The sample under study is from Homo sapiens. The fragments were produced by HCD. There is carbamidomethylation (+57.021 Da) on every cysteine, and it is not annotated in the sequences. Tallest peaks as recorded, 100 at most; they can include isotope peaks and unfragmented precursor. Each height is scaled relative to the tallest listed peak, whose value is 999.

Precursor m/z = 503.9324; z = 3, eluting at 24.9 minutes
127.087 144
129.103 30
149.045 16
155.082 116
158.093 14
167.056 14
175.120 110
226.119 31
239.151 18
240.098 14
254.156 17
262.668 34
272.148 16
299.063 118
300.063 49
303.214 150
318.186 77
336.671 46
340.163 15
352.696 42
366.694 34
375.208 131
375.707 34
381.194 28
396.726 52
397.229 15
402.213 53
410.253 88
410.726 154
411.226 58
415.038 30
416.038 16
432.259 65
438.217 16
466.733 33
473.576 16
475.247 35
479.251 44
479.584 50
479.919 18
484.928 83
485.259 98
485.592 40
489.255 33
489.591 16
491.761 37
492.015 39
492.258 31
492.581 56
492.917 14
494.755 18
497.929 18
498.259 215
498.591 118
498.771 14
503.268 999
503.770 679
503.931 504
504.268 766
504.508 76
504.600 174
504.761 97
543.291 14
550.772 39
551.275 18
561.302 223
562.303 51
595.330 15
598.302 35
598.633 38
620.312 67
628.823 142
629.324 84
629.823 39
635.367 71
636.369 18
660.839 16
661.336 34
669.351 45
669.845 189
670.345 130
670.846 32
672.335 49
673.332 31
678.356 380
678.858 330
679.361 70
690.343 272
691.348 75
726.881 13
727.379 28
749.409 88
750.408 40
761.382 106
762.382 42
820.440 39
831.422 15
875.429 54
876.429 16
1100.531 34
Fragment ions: 504.27: p+++ isotope | 503.93: p+++ | 678.36: y11++ | 678.86: y11++ isotope | 690.34: y5 | 561.30: y4 | 498.26: p-NH3+++ | 669.85: y11-NH3++ | 504.60: p+++ 2nd isotope | 410.73: b8++ | 303.21: y2 | 127.09: a2 | 628.82: y10++ | 375.21: b7++ | 670.35: y11-NH3++ isotope | 498.59: p-NH3+++ isotope | 155.08: b2 | 175.12: y1 | 761.38: y6 | 485.26: y12+++ isotope | 410.25: b4 | 749.41: b7 | 629.32: y10++ isotope | 484.93: y12+++ | 318.19: b6++ | 691.35: y5 isotope | 635.37: b6 | 679.36: y11++ 2nd isotope | 620.31: y10-NH3++ | 432.26: y3 | 411.23: b8++ isotope | 875.43: y7 | 402.21: b8-NH3++ | 562.30: y4 isotope | 672.34: y5-H2O | 336.67: y5-H2O++ | 669.35: y11-H2O++ | 762.38: y6 isotope | 750.41: b7 isotope | 485.59: y12+++ 2nd isotope | 550.77: y9++ | 820.44: b8 | 629.82: y10++ 2nd isotope | 475.25: b9++ | 375.71: b7++ isotope | 1100.53: y9 | 366.69: b7-NH3++ | 466.73: b9-NH3++ | 670.85: y11-NH3++ 2nd isotope | 673.33: y5-H2O isotope | 226.12: int(PQ) | 381.19: y6++ | 636.37: b6 isotope | 551.28: y9++ isotope | 497.93: p-H2O+++ | 254.16: b5++ | 272.15: y4-H2O++ | 438.22: y7++ | 876.43: y7 isotope | 340.16: int(PQN) | 543.29: y4-H2O | 158.09: y1-NH3 | 726.88: y12++
Candidates:
1. GPVRPQNAEEEKR, near certain, 99%
Modified residues: none | Formula: C62H104N22O22 | Monoisotopic mass: 1508.7696 Da | Error: +3.8 ppm | Share of listed intensity explained: 69% | Protein match: Zinc transporter SLC39A7 (SLC39A7, Q92504) | Residues the ladder does not order: none